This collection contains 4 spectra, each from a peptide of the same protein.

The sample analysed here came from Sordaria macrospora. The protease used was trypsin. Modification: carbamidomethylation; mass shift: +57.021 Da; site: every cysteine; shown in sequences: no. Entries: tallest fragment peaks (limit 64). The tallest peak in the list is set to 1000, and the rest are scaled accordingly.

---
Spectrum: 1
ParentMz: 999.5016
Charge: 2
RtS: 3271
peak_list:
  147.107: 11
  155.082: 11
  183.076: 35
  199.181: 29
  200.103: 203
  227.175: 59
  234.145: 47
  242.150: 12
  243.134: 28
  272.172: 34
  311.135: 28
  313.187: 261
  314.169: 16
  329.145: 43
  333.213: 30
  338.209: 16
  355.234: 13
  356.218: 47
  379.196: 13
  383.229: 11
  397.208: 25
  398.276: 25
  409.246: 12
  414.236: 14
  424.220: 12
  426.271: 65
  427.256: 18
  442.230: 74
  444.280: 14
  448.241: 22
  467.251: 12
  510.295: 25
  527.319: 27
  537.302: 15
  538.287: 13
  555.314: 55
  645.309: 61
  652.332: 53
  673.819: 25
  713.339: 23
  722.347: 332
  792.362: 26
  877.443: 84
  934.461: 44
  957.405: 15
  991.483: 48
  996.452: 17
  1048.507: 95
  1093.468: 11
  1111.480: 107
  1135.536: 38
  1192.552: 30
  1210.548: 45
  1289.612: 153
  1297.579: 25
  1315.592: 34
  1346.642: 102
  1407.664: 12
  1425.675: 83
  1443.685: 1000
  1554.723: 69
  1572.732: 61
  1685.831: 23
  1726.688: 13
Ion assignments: 234.145 y2 +SK; 333.213 y3 +V; 448.241 y4 +D; 652.332 y6 +GF; 877.443 y9 +PGA; 934.461 y10 +G; 991.483 y11 +G; 1048.507 y12 +G; 1135.536 y13 +S; 1192.552 y14 +G; 1289.612 y15 +P; 645.309 y15++; 1346.642 y16 +G; 673.819 y16++; 1443.685 y17 +P; 722.347 y17++; 1572.732 y18 +E; 200.103 b2 +AQ; 313.187 b3 +L; 426.271 b4 +L; 555.314 b5 +E; 1425.675 y17-H2O; 713.339 y17-H2O++; 1554.723 y18-H2O; 183.076 b2-NH3; 409.246 b4-NH3; 537.302 b5-H2O; 538.287 b5-NH3; 398.276 a4; 527.319 a5; 155.082 internal PG; 199.181 internal LL-CO; 227.175 internal LL; 242.150 internal QL; 243.134 internal LE; 338.209 internal LLE-H2O; 355.234 internal QLL; 356.218 internal LLE; 397.208 internal LEPG
Possible identities:
* AQLLEPGPGSGGGPGAGFDVSK 99%

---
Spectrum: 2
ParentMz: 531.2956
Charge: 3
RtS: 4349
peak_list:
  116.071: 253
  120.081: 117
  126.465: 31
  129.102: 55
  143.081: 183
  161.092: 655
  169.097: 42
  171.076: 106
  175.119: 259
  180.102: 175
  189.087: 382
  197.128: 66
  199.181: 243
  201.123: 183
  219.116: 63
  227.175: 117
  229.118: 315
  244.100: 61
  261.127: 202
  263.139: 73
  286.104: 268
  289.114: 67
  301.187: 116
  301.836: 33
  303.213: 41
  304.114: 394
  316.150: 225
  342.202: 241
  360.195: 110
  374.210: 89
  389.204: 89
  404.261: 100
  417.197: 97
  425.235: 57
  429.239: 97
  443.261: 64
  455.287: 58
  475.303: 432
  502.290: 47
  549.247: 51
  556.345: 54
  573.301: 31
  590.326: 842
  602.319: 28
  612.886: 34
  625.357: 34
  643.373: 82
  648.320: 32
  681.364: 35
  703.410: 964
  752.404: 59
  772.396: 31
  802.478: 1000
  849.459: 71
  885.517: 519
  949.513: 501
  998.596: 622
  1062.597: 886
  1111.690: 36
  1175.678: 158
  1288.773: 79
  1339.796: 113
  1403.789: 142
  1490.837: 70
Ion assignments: 175.119 y1 +R; 303.213 y2 +K; 404.261 y3 +T; 475.303 y4 +A; 590.326 y5 +D; 703.410 y6 +L; 802.478 y7 +V; 949.513 y8 +M(+15.99); 1062.597 y9 +L; 1175.678 y10 +I; 1288.773 y11 +L; 1403.789 y12 +D; 1490.837 y13 +S; 189.087 b2 +TS; 304.114 b3 +D; 417.197 b4 +L; 573.301 y5-NH3; 885.517 y8-CH4SO; 998.596 y9-CH4SO; 1111.690 y10-CH4SO; 1339.796 y12-CH4SO; 171.076 b2-H2O; 286.104 b3-H2O; 625.357 b6-H2O; 772.396 b7-H2O; 161.092 a2; 389.204 a4; 199.181 internal LI-CO; 201.123 internal DL-CO; 227.175 internal LI; 229.118 internal DL; 261.127 internal LM(+15.99); 301.187 internal ATK; 316.150 internal SDL; 342.202 internal DLI; 360.195 internal LM(+15.99)V; 374.210 internal ILM(+15.99); 455.287 internal DLIL
Possible identities:
* TSDLILM(+15.99)VLDATKR 99%

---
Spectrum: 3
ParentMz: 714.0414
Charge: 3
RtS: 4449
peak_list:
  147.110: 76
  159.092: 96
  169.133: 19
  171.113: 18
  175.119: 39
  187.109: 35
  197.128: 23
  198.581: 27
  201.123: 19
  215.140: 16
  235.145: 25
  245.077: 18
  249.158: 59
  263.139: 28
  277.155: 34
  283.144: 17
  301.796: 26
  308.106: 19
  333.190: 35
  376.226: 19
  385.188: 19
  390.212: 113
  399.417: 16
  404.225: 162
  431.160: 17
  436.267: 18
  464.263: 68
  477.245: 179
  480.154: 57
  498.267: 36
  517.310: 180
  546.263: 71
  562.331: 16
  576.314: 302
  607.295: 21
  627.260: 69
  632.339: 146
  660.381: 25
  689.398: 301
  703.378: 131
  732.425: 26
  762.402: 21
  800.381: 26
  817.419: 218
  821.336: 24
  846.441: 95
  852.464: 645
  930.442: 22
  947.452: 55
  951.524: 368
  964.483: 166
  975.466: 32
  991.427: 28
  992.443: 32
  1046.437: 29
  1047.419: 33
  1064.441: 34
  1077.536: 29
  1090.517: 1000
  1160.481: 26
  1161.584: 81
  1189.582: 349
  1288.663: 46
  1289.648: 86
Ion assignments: 147.110 y1 +K; 333.190 y2 +W; 390.212 y3 +G; 477.245 y4 +S; 576.314 y5 +V; 689.398 y6 +I; 852.464 y7 +Y; 951.524 y8 +V; 464.263 b5; 660.381 b7 +PV; 846.441 b9 +AD; 1090.517 b11 +ED; 1189.582 b12 +V; 1288.663 b13 +V; 436.267 a5; 1161.584 a12; 169.133 internal PV-CO; 171.113 internal GL; 187.109 internal VS; 197.128 internal PV; 235.145 internal VY-CO; 245.077 internal DE; 249.158 internal YI-CO; 263.139 internal VY; 277.155 internal YI; 627.260 internal PVADED; 159.092 immonium W
Possible identities:
* VGLGHPVADEDVVYIVSGWK 99%

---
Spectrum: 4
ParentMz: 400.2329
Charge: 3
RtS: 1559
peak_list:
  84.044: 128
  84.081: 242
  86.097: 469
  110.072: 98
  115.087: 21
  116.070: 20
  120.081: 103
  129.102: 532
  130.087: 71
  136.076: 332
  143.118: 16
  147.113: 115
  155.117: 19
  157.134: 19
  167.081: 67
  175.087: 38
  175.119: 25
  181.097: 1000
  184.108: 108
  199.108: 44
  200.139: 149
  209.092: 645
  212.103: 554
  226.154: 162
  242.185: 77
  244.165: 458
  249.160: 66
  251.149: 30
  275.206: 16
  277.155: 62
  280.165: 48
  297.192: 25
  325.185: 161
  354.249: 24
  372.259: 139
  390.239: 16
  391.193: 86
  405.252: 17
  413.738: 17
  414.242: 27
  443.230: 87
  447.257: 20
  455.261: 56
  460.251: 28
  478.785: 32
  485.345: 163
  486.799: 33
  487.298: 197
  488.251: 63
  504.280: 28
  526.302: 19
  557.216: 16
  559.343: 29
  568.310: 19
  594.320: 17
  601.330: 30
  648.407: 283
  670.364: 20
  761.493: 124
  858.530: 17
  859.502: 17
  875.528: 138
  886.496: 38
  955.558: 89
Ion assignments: 147.113 y1 +K; 244.165 y2 +P; 372.259 y3 +K; 485.345 y4 +L; 648.407 y5 +Y; 761.493 y6 +I; 875.528 y7 +N; 486.799 y8++ +P; 129.102 y1-H2O; 130.087 y1-NH3; 226.154 y2-H2O; 354.249 y3-H2O; 955.558 y8-NH3; 209.092 b2-H2O; 199.108 a2; 325.185 internal PNI; 390.239 internal IYL; 405.252 internal YLK; 488.251 internal PNIY; 504.280 internal NIYL; 601.330 internal PNIYL; 84.044 immonium E-H2O; 84.081 immonium K-NH3; 86.097 immonium L/I; 136.076 immonium Y
Possible identities:
* EPPNIYLKPK 99%

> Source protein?
GTP-binding protein 1 (SMACR_07557, A0A8S8ZZU3).

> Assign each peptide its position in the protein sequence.
AQLLEPGPGSGGGPGAGFDVSK (35-56), TSDLILMVLDATKR (136-149), EPPNIYLKPK (170-179), VGLGHPVADEDVVYIVSGWK (347-366).

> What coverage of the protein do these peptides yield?
66 of 367 residues; coverage 18%.